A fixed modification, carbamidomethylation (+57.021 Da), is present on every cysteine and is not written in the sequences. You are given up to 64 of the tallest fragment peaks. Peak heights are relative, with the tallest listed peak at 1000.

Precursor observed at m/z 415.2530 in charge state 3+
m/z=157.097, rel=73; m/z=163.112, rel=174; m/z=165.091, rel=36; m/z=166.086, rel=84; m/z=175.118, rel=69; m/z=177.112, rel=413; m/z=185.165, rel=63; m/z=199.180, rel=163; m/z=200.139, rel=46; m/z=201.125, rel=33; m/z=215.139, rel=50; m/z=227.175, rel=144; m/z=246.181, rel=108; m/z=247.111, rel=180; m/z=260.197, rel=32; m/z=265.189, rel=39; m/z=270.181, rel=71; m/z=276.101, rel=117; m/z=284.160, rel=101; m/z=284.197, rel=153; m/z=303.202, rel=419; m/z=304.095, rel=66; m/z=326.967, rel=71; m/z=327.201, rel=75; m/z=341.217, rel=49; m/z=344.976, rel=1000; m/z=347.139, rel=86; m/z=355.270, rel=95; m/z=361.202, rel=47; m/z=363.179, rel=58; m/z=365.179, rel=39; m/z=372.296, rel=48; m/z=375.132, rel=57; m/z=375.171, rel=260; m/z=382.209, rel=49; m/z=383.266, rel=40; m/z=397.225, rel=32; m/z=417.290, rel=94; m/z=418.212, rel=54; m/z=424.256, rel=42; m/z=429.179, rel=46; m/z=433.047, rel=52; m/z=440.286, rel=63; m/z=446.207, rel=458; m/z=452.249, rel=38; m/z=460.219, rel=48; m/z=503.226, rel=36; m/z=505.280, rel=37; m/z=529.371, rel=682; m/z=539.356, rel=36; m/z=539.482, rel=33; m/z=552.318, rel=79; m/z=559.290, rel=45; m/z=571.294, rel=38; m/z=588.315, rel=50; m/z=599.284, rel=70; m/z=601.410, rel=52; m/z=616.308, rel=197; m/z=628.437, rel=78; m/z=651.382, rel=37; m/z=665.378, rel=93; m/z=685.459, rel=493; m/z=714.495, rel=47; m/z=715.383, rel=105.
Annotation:
157.10 internal-GV
199.18 internal-LL-28
227.18 internal-LL
246.18 y2
247.11 b2
265.19 y5^2
270.18 internal-LGV
276.10 internal-M[Oxidation]Q
284.20 internal-LLG
303.20 y3
341.22 internal-ALGV
347.14 internal-M[Oxidation]QA
375.17 b3
382.21 b4-64
383.27 internal-LGVL
418.21 a4
429.18 b4-17
446.21 b4
460.22 internal-M[Oxidation]QAL
529.37 y5
559.29 b5
588.32 a6
599.28 b6-17
616.31 b6
628.44 y6
651.38 b7-64
685.46 y7
715.38 b7
Ranked matches:
1. VM[Oxidation]QALGVLLGVK | 99%
Modifications: oxidation on M2
Elemental formula: C56H102N14O15S
Monoisotopic mass: 1242.7370 Da
Precursor error: +0.2 ppm
From protein: Hsp70-Hsp90 organizing protein 2 (LOC107823196, A0A1S4CVM1)
Location: 92-103

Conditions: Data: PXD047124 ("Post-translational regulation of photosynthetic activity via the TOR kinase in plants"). Sample from Nicotiana benthamiana. Conditions of this sample: material: leaf; treatment: biotin labelling; extract: streptavidin enrichment of biotinylated proteins. Proteolysis: trypsin. For these measurements the instrument was Q Exactive and fragmentation was done by HCD.